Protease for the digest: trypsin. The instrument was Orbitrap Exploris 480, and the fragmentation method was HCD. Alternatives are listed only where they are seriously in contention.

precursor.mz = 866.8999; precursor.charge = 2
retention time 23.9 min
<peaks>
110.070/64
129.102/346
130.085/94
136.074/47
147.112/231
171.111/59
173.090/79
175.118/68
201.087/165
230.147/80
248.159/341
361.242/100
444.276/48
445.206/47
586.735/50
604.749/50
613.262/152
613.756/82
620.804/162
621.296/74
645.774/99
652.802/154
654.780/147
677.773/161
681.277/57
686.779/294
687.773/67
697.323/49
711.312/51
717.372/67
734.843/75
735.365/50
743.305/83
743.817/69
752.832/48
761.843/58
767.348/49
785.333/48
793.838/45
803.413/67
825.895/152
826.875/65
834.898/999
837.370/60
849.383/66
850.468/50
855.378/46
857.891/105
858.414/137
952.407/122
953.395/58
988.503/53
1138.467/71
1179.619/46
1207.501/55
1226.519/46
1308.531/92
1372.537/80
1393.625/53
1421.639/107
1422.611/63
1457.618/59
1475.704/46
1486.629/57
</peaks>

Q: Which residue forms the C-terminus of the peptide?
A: Residue: lysine (K).

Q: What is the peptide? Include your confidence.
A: AELDHDRDWSM[+15.9949]ITK
Posterior probability: 0.99

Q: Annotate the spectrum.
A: 147.112 is y_1; 248.159 is y_2; 361.242 is y_3; 652.802 is y_10++; 201.087 is b_2; 681.277 is b_6; 952.407 is b_8; 613.262 is b_10++; 686.779 is b_11++; 793.838 is b_13++; 129.102 is y_1-H2O; 130.085 is y_1-NH3; 230.147 is y_2-H2O; 444.276 is y_4-CH4SO; 620.804 is y_10-CH4SO++; 1207.501 is b_10-H2O; 604.749 is b_10-NH3++; 677.773 is b_11-H2O++; 1421.639 is b_12-CH4SO; 785.333 is b_13-NH3++; 173.090 is a_2; 834.898 is parent-CH4SO++; 857.891 is parent-H2O++; 110.070 is immonium H

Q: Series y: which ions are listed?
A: y1, y2, y3 and y10.

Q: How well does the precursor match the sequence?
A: That is an error of -2.0 ppm, since the calculated m/z is 866.9016.

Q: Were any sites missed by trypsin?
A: 1 missed, following R7.